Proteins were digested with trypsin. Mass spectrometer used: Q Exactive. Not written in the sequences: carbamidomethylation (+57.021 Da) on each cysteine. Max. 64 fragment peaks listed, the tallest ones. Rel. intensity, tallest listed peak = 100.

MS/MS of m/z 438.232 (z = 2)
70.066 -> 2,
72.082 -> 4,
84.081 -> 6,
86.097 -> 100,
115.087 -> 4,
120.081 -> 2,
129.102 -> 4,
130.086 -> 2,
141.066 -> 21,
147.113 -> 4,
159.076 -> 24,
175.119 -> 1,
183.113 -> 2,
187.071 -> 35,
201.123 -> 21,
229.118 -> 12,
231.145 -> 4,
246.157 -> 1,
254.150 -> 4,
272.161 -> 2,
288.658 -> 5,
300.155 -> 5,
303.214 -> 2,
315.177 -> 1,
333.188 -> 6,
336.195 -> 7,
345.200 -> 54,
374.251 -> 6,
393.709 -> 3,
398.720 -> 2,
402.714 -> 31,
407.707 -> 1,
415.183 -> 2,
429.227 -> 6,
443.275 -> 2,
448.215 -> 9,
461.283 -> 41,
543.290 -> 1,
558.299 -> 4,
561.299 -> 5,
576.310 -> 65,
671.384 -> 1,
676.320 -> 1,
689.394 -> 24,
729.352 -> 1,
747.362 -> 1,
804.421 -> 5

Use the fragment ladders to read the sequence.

At charge 2+, a precursor m/z of 438.232 gives a neutral mass of 874.449 Da.

Beginning at water plus a proton (19.018), read the y ions from the C-terminus:
y1 147.113: +128.095 = K
y2 303.214: +156.101 = R
y3 374.251: +71.037 = A
y4 461.283: +87.032 = S
y5 576.310: +115.027 = D
y6 689.394: +113.084 = L/I
y7 804.421: +115.027 = D
Whole peptide (MH+) minus the last y ion: 71.04 = A

Take a proton (1.007) as the start and read the b series from the N-terminus:
b 187.071: +186.064 = a gap, perhaps W, or A + D, or E + G
b 300.155: +113.084 = L/I
b 415.183: +115.028 = D
b 729.352: +314.169 = a gap, perhaps K + W
Step from the final b ion to the whole peptide (MH+ - H2O): 128.09 = K

Record: peptide ADLDSARK, matched; mass 874.451 Da, calculated. The mass differences alone cannot distinguish L from I.

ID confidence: very high, 99%
Identified fragments: {"147.113": "y1", "303.214": "y2", "374.251": "y3", "461.283": "y4", "231.145": "y4++", "576.310": "y5", "288.658": "y5++", "689.394": "y6", "345.200": "y6++", "804.421": "y7", "402.714": "y7++", "187.071": "b2", "300.155": "b3", "415.183": "b4", "729.352": "b7", "129.102": "y1-H2O", "130.086": "y1-NH3", "443.275": "y4-H2O", "558.299": "y5-H2O", "671.384": "y6-H2O", "336.195": "y6-H2O++", "393.709": "y7-H2O++", "159.076": "a2", "272.161": "a3", "429.227": "precursor-H2O++", "201.123": "int DL-CO", "229.118": "int DL", "315.177": "int SAR", "84.081": "imm K-NH3", "86.097": "imm L/I"}